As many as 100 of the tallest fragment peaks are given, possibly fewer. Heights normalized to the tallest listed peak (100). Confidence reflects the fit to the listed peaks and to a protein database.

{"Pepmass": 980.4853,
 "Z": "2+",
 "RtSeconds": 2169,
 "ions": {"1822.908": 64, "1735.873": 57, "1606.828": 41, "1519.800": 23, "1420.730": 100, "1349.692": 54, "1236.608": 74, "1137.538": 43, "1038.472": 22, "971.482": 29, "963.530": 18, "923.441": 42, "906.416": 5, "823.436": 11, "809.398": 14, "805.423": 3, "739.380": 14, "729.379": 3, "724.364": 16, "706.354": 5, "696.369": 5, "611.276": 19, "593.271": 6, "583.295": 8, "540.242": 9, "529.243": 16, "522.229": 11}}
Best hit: HSESVAIVVDNPEFFNR
Assignment confidence: 0.75
Other candidates: HSESVALVVDNPEFFNR 0.20
Observed mass: 1958.956 Da
Labelled peaks under the best match:
y6: 809.398
y7: 923.441
y8: 1038.472
y9: 1137.538
y10: 1236.608
y11: 1349.692
y12: 1420.730
y13: 1519.800
y14: 1606.828
y15: 1735.873
y16: 1822.908
b5: 540.242
b6: 611.276
b7: 724.364
b8: 823.436
y7-NH3: 906.416
b5-H2O: 522.229
b6-H2O: 593.271
b7-H2O: 706.354
b8-H2O: 805.423
a7: 696.369
p-H2O 2+: 971.482

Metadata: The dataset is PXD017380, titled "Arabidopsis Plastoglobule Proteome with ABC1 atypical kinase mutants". The sample was prepared from Arabidopsis thaliana. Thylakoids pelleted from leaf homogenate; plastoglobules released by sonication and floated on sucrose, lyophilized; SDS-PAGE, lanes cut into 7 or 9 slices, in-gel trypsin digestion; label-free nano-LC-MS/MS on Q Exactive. Recorded for this sample: strain: Col-0; time: 2.5 weeks growth; medium: soil, 16 hour photoperiod. The digestion used trypsin. Instrument: Q Exactive.